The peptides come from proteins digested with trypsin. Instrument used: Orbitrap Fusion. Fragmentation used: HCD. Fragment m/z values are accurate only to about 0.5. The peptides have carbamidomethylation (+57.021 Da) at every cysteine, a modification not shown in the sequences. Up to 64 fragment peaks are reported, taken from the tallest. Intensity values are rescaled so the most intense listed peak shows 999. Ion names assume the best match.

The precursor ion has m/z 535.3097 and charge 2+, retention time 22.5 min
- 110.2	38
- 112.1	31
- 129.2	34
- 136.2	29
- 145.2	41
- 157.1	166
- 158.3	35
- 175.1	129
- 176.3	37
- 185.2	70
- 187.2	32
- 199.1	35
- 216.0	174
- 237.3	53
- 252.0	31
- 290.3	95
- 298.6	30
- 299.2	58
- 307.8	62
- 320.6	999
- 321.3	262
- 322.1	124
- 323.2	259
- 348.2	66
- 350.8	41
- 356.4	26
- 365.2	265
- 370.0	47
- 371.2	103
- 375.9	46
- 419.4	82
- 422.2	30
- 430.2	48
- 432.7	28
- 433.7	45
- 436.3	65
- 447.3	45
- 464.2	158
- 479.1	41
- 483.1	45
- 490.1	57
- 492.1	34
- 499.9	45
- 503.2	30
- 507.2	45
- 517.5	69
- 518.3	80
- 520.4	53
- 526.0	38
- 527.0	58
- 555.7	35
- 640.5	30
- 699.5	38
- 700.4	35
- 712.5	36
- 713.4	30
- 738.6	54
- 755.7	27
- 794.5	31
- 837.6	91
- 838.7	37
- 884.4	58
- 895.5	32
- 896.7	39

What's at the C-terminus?
Arginine, symbol R.

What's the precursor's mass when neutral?
By the relation M = (m/z − 1.00728) × 2, M is 1068.605 Da.

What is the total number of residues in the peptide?
9 residues.

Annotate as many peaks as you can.
y5++ 320.6, b2+ 216.0, y1-H2O+ 157.1, y1+ 175.1, y3+ 371.2, y7-NH3+ 837.6, b4+ 430.2, b6+ 699.5, y7-NH3+ iso1 838.7, b2-NH3+ 199.1, b8+ 895.5, y5+ 640.5

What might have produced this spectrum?
SQVDIRPVR
Conf.: 99%
Alternatives: none close

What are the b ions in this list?
b2, b4, b6 and b8.